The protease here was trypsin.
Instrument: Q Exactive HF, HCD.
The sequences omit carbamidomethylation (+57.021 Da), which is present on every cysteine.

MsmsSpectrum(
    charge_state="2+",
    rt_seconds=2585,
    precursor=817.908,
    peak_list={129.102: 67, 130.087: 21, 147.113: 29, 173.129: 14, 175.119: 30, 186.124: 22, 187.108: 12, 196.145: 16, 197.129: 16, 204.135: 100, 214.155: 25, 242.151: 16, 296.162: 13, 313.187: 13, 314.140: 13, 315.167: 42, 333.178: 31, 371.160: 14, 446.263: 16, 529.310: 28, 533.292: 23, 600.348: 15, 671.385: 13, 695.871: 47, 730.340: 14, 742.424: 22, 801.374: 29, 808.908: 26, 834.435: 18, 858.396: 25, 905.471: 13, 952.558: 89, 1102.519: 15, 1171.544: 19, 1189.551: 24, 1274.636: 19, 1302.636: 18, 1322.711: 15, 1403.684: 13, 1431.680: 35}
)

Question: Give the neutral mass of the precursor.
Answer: In daltons, 1633.801, from (m/z − 1.00728) × 2.

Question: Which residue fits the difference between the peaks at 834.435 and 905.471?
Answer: Delta = 71.036; match: alanine (A) (residue mass 71.037).

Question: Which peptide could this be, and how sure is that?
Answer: EDDRTIAGPFSLEGK
ID confidence: firm, 99%
Lower-ranked matches: nothing close

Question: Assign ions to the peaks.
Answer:
147.113  y1
204.135  y2
333.178  y3
446.263  y4
533.292  y5
834.435  y8
905.471  y9
695.871  y13^2+
730.340  b6
801.374  b7
858.396  b8
1102.519  b10
1189.551  b11
1302.636  b12
1431.680  b13
129.102  y1-H2O
130.087  y1-NH3
186.124  y2-H2O
187.108  y2-NH3
315.167  y3-H2O
1171.544  b11-H2O
1274.636  a12
1403.684  a13
808.908  p-H2O^2+
242.151  internal IAG

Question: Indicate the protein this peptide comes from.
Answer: Glutamate ABC transporter substrate-binding protein (OGH68_02860, A0ABY6I431), residues 167 to 181.

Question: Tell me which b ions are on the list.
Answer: b6, b7, b8, b10, b11, b12 and b13.